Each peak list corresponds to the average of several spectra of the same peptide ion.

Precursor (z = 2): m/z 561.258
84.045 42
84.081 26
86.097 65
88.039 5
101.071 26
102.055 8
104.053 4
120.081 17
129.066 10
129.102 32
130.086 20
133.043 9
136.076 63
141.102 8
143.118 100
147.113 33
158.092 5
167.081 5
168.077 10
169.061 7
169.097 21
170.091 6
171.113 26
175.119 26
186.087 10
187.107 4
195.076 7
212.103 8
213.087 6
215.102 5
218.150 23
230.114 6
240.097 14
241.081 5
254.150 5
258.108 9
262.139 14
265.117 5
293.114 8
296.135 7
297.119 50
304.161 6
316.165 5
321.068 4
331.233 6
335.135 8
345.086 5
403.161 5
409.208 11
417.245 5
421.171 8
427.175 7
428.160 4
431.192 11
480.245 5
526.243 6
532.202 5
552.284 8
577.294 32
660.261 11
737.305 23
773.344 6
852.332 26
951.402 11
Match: GIVDC[Carbamidomethyl]C[Carbamidomethyl]LER
Confidence in the match: 0.99
Theoretical neutral mass: 1120.5005 Da
Explained intensity: 37%
Bonds covered: 6 of 8
Fragment ions: y(1) at 175.119; y(2) at 304.161; y(3) at 417.245; y(5) at 737.305; y(6) at 852.332; y(7) at 951.402; b(2) at 171.113; y(1)-NH3 at 158.092; a(2) at 143.118; int. C[Carbamidomethyl]LE at 403.161; imm(E-H2O) at 84.045; imm(L/I) at 86.097; imm(D) at 88.039; imm(E) at 102.055; imm(C(cam)) at 133.043

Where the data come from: The sample was sourced from Escherichia coli. The experiment used HCD for fragmentation.